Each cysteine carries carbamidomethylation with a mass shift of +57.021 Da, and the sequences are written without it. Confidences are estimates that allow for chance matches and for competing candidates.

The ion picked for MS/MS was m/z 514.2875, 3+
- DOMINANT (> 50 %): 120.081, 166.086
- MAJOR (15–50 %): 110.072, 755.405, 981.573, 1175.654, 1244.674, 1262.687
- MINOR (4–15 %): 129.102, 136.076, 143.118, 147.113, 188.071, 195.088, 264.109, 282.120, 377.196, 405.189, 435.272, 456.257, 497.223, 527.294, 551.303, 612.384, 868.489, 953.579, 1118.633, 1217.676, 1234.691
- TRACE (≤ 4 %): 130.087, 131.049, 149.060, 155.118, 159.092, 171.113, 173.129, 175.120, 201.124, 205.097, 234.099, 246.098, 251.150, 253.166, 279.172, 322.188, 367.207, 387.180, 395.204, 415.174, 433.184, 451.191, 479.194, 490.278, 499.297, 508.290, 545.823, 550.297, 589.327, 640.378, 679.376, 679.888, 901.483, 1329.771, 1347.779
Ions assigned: 166.086 (y1 +F) | 279.172 (y2 +L) | 901.483 (y8) | 456.257 (b4) | 527.294 (b5 +A) | 640.378 (b6 +L) | 755.405 (b7 +D) | 868.489 (b8 +L) | 981.573 (b9 +L) | 1118.633 (b10 +H) | 1175.654 (b11 +G) | 1262.687 (b12 +S) | 253.166 (b2-NH3) | 551.303 (b10-NH3^2) | 1244.674 (b12-H2O) | 499.297 (a5) | 612.384 (a6) | 953.579 (a9) | 1234.691 (a12) | 508.290 (precursor-H2O^3) | 173.129 (int SL-CO) | 195.088 (int HG) | 201.124 (int SL) | 251.150 (int LH) | 264.109 (int HGS-H2O) | 282.120 (int HGS) | 395.204 (int LHGS) | 110.072 (imm(H)) | 120.081 (imm(F))
Peptide call: LRGEALDLLHGSLF
Estimated probability: 99%
Modified residues: none
Monoisotopic mass: 1539.8409 Da
Cleavages seen: 10 of 13
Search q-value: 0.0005
From protein: L-lactate dehydrogenase C chain (Ldhc, P00342)
Residues: 58-71
Specificity: one end was not made by the enzyme

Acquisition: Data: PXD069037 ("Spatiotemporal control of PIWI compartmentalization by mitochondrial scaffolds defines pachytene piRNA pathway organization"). The sample derives from Mus musculus. Proteolytic enzyme: trypsin. Spectrometer: Q Exactive. Multiply charged fragments may be listed at their singly charged m/z, since the data were charge-deconvoluted.